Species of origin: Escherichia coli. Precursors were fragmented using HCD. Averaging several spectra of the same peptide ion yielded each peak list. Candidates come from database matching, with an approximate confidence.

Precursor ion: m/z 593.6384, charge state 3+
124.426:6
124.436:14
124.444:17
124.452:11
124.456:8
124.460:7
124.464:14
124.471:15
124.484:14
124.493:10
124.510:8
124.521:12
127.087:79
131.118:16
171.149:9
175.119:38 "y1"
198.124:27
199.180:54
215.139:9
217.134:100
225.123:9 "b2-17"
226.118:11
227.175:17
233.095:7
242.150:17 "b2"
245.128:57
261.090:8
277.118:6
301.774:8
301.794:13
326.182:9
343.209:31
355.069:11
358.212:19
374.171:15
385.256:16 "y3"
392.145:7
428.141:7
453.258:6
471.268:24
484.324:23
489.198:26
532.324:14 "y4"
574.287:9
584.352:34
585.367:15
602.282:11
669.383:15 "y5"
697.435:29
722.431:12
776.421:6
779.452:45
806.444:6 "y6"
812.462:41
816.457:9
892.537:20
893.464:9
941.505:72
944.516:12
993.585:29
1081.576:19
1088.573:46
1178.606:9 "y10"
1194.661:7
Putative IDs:
- LQEMVADVSHHFPLR | good
Mods: none | Explained intensity: 10% | Backbone bonds with an ion: 7 of 14 | Protein: Adenylate cyclase (cyaA, P00936) | Residues: 520-534 | Organism: Escherichia coli